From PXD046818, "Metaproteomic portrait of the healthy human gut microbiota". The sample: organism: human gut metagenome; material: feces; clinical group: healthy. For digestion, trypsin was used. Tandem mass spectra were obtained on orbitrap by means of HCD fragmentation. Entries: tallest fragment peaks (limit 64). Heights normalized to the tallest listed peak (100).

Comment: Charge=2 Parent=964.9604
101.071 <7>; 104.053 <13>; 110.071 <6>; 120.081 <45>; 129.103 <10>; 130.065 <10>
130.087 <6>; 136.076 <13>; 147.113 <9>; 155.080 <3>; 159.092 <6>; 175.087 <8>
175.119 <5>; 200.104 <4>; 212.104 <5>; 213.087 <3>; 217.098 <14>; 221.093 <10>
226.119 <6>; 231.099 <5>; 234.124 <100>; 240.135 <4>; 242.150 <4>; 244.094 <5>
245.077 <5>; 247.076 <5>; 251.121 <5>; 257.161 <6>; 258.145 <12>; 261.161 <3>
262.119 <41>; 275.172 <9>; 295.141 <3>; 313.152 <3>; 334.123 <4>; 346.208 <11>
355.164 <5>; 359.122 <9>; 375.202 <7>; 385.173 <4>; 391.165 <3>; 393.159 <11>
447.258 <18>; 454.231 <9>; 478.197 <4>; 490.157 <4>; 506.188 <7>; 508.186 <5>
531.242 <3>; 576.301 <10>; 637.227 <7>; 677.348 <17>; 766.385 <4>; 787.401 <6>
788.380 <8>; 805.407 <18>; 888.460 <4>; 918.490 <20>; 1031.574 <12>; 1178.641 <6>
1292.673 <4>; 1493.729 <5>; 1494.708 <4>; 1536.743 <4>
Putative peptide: NFMDENFLLQTETAQK
Probability: 0.99
Molecular formula: C84H129N21O29S
Calculated monoisotopic mass: 1927.8986 Da
Matched intensity: 77%
Residues the ladder does not order: N1-F2
Assignments:
234.124 a2
120.081 F immonium
262.119 b2
918.490 y8
447.258 y4
805.407 y7
677.348 y6
104.053 M immonium
258.145 y2-NH3
1031.574 y9
346.208 y3
393.159 b3
576.301 y5
129.103 y1-H2O
275.172 y2
359.122 int DEN
147.113 y1
788.380 y7-NH3
506.188 int DENF
637.227 b5
101.071 Q immonium
375.202 int NFL
257.161 y2-H2O
1178.641 y10
787.401 y7-H2O
130.087 y1-NH3
245.077 int DE
508.186 b4
244.094 int EN
247.076 int MD
231.099 int TE
1292.673 y11
200.104 int AQ
490.157 int MDEN
242.150 int LQ
1536.743 y13
213.087 int TE-H2O
391.165 int ENF
261.161 int FL